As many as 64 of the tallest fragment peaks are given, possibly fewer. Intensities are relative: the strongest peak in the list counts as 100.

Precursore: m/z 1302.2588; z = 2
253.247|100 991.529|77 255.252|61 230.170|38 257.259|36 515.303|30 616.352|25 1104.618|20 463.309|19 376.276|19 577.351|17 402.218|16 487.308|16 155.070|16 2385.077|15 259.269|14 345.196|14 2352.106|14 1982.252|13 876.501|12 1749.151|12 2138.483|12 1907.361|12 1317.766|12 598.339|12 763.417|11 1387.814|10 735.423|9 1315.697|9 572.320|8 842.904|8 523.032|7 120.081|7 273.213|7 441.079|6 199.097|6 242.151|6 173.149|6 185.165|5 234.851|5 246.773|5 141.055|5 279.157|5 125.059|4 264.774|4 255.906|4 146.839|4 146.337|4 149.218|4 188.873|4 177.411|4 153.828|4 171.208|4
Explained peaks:
376.276  y1
463.309  y2
577.351  y3
345.196  b1
402.218  b2
515.303  b3
616.352  b4
763.417  b5
876.501  b6
991.529  b7
1104.618  b8
598.339  b4-H2O
487.308  a3
735.423  a5
120.081  Imm-F
230.170  cleaved tag
Leading candidate: [TMT6plex]-DGLTFLDLIVIQIENLNSK[TMT6plex]
Posterior probability: 99%
Mods: a TMT 6/10/11-plex tag on the N-terminus and a TMT 6/10/11-plex tag on K19
Elemental formula: C113[13C]8H201N25[15N]2O35
Theoretical neutral mass: 2602.4987 Da
Precursor mass error: +1.7 ppm
Explained intensity: 43%
Bond coverage: 11 of 18
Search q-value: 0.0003
Residues the ladder does not order: I9-L16

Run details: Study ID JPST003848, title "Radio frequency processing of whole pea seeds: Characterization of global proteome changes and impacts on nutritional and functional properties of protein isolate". Sample organism: Lathyrus oleraceus subsp. oleraceus. Sample details: material: seed protein isolate. Cleavage enzyme: trypsin. Instrument: Q Exactive.